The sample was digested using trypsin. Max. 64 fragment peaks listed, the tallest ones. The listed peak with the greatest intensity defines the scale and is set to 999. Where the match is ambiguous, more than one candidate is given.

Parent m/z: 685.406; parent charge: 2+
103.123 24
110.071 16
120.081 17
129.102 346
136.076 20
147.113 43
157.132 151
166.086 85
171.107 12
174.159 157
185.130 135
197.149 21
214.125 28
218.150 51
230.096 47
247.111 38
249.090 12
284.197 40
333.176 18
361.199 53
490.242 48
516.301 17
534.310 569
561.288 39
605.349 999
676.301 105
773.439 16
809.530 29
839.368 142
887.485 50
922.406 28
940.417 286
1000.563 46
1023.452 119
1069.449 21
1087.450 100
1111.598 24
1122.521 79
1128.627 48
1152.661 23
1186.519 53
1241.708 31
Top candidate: KLQINLVVEDAK
Confidence in the match: 0.90
Monoisotopic mass: 1368.7977 Da; Intensity explained: 18%; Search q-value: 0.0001; Observed mass: 1368.797 Da; Stretches of unproven order: L6-V7, V8-E9
Fragment annotation: 129.102 -> y1-18, 147.113 -> y1, 218.150 -> y2, 333.176 -> y3, 561.288 -> y5, 773.439 -> y7, 809.530 -> b7, 887.485 -> y8, 1000.563 -> y9, 1111.598 -> y10-17, 1128.627 -> y10, 1152.661 -> b10, 1241.708 -> y11